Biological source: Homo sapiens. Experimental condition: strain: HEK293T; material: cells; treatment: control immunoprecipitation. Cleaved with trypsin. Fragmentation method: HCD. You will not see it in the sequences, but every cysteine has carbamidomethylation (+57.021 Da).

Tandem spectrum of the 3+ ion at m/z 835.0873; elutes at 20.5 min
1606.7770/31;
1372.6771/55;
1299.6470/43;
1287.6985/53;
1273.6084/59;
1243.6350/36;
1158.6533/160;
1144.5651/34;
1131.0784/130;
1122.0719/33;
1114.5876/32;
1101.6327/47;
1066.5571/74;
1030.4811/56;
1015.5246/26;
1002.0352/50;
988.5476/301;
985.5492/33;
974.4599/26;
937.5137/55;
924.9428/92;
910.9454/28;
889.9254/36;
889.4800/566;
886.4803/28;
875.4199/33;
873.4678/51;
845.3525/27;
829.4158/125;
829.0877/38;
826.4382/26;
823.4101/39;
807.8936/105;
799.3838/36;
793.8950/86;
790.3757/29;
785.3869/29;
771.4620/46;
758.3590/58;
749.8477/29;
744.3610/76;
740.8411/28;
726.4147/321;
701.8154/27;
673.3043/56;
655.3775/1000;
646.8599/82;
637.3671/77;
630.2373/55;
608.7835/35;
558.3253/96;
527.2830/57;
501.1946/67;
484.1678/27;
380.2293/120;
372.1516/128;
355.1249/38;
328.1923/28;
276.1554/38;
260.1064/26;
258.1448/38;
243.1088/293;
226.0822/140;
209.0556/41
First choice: NQEEEKSGKWEGLVYAPPGKEK (99%)
Modified residues: none
Elemental formula: C111H171N29O37
Error: +0.4 ppm
Share of listed intensity explained: 81%
Bonds covered: 15 of 21
From protein: Thyroid hormone receptor-associated protein 3 (THRAP3, Q9Y2W1)
Observed mass: 2502.240 Da
Identified fragments: y2 (276.1554) | y5 (558.3253) | y6 (655.3775) | y6^2+ (328.1923) | y7 (726.4147) | y8 (889.4800) | y9 (988.5476) | y10 (1101.6327) | y11 (1158.6533) | y12 (1287.6985) | y16^2+ (873.4678) | y17^2+ (937.5137) | y18^2+ (1002.0352) | y19^2+ (1066.5571) | y20^2+ (1131.0784) | b2 (243.1088) | b3 (372.1516) | b4 (501.1946) | b5 (630.2373) | b9 (1030.4811) | b10^2+ (608.7835) | b11^2+ (673.3043) | b12^2+ (701.8154) | b13^2+ (758.3590) | b14^2+ (807.8936) | b16^2+ (924.9428) | y2-18 (258.1448) | y6-18 (637.3671) | y20-18^2+ (1122.0719) | b2-17 (226.0822) | b3-17 (355.1249) | b4-17 (484.1678) | b13-17^2+ (749.8477) | b14-17^2+ (799.3838) | p-18^3+ (829.0877) | p-17^3+ (829.4158) | internal PPGK (380.2293)